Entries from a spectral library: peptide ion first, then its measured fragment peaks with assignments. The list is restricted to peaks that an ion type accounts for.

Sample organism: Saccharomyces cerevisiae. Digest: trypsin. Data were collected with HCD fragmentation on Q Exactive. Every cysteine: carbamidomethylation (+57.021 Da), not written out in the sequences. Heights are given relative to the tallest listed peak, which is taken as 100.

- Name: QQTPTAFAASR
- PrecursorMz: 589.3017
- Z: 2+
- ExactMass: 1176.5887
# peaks
- 820.43 100 "y8+"
- 240.10 45 "b2-NH3+"
- 580.30 42 "p-H2O++"
- 239.11 41 "b2-H2O+"
- 921.47 36 "y9+"
- 551.29 34 "y5+"
- 622.33 31 "y6+"
- 580.79 25 "p-NH3++"
- 410.72 23 "y8++"
- 723.37 23 "y7+"
- 404.23 19 "y4+"
- 340.16 18 "b3-H2O+"
- 175.12 17 "y1+"
- 257.12 16 "b2+"
- 101.07 15 "a1+"
- 84.04 12 "imm. Q-NH3"
- 341.15 11 "b3-NH3+"
- 120.08 8 "imm. F"
- 333.19 7 "y3+"
- 358.17 7 "b3+"
- 262.15 7 "y2+"
- 158.09 3 "y1-NH3+"
- 461.24 3 "y9++"
- 802.41 3 "y8-H2O+"
- 803.40 2 "y8-NH3+"
- 112.09 2 "imm. R-NH3"
END
Confidence: 99%

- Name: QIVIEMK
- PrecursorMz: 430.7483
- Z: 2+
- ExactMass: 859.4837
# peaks
- 86.10 100 "imm. L/I"
- 72.08 55 "imm. V"
- 278.15 42 "y2+"
- 147.11 37 "y1+"
- 129.10 30 "y1-H2O+"
- 84.08 25 "imm. K-NH3"
- 520.28 22 "y4+"
- 421.74 20 "p-H2O++"
- 619.35 19 "y5+"
- 389.18 19 "y3-H2O+"
- 130.09 18 "y1-NH3+"
- 214.15 17 "a2+"
- 185.16 17 "internal IV-CO"
- 224.14 17 "b2-H2O+"
- 104.05 15 "imm. M"
- 323.21 14 "b3-H2O+"
- 565.33 13 "b5-H2O+"
- 407.19 12 "y3+"
- 101.07 9 "a1+"
- 84.04 9 "imm. E-H2O"
- 342.20 8 "internal VIE"
- 213.16 8 "internal IV"
- 243.13 8 "internal IE"
- 436.29 7 "b4-H2O+"
- 102.06 6 "imm. E"
- 225.12 5 "b2-NH3+"
- 215.14 5 "internal IE-CO"
- 324.19 3 "b3-NH3+"
- 260.14 3 "y2-H2O+"
- 242.15 3 "b2+"
- 310.18 3 "y5++"
- 696.37 1 "b6-H2O+"
END
Confidence: 99%

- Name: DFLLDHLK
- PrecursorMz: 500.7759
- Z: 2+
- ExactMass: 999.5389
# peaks
- 235.11 100 "a2+"
- 86.10 87 "imm. L/I"
- 263.10 32 "b2+"
- 120.08 29 "imm. F"
- 738.45 24 "y6+"
- 147.11 24 "y1+"
- 625.36 23 "y5+"
- 366.18 19 "internal LDH"
- 260.20 16 "y2+"
- 397.26 14 "y3+"
- 129.10 14 "y1-H2O+"
- 130.09 12 "y1-NH3+"
- 479.26 12 "internal LLDH"
- 84.08 12 "imm. K-NH3"
- 512.28 11 "y4+"
- 110.07 9 "imm. H"
- 88.04 5 "a1+"
- 607.36 4 "y5-H2O+"
- 376.19 4 "b3+"
- 369.73 4 "y6++"
- 494.27 3 "y4-H2O+"
- 720.45 1 "y6-H2O+"
END
Confidence: 99%

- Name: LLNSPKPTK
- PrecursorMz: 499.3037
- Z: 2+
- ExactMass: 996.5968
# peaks
- 86.10 100 "imm. L/I"
- 84.08 76 "imm. K-NH3"
- 199.18 47 "a2+"
- 147.11 35 "y1+"
- 129.10 34 "y1-H2O+"
- 771.43 21 "y7+"
- 345.21 19 "y3+"
- 70.07 19 "imm. P"
- 130.09 16 "y1-NH3+"
- 227.17 11 "b2+"
- 570.36 11 "y5+"
- 442.76 8 "y8++"
- 657.39 5 "y6+"
- 315.17 2 "internal LNS"
- 87.06 2 "imm. N"
- 101.11 2 "imm. K"
END
Confidence: 98%

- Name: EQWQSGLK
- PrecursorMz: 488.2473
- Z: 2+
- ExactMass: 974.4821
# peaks
- 86.10 100 "imm. L/I"
- 159.09 99 "imm. W"
- 84.04 58 "imm. E-H2O"
- 404.25 58 "y4+"
- 147.11 52 "y1+"
- 718.38 41 "y6+"
- 240.10 38 "b2-H2O+"
- 102.06 38 "a1+"
- 129.10 34 "y1-H2O+"
- 515.28 28 "y5-NH3+"
- 130.09 27 "y1-NH3+"
- 84.08 27 "imm. K-NH3"
- 532.31 19 "y5+"
- 101.07 18 "imm. Q"
- 317.22 16 "y3+"
- 258.11 13 "b2+"
- 143.12 11 "internal GL-CO"
- 315.15 10 "internal QW"
- 351.18 10 "y6-NH3++"
- 514.30 9 "y5-H2O+"
- 426.18 8 "b3-H2O+"
- 241.08 7 "b2-NH3+"
- 260.20 7 "y2+"
- 171.11 5 "internal GL"
- 216.10 5 "internal QS"
- 829.41 4 "y7-NH3+"
- 198.09 4 "internal QS-H2O"
- 230.11 4 "a2+"
- 414.72 4 "y7-H2O++"
END
Confidence: 99%